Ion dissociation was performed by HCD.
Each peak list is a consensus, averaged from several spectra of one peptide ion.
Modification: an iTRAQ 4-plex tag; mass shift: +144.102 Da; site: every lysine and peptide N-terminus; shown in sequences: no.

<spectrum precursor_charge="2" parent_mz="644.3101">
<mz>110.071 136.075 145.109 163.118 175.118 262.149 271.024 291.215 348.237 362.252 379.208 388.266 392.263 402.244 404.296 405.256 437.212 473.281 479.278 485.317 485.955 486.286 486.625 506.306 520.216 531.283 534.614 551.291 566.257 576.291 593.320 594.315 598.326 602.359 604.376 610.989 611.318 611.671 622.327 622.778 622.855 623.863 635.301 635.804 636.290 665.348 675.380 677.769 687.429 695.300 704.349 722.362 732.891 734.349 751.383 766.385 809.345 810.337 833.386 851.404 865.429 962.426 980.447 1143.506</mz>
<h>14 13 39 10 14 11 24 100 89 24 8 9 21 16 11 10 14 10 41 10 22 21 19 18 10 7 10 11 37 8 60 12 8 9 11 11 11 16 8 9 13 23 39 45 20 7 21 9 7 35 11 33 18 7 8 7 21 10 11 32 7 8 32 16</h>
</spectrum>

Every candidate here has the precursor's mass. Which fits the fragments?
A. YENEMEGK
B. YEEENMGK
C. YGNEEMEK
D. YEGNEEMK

YEEENMGK (B).

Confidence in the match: 99%
Peak assignments:
291.215: y1
348.237: y2
593.320: y4
635.804: prec-18^2+ iso1
479.278: y3
145.109: tag ion
635.301: prec-18^2+
566.257: b3
695.300: b4
722.362: y5
851.404: y6
980.447: y7
809.345: b5
437.212: b2
136.075: imm Y
594.315: y4 iso1
833.386: y6-18
704.349: y5-18
810.337: b5 iso1
576.291: y4-17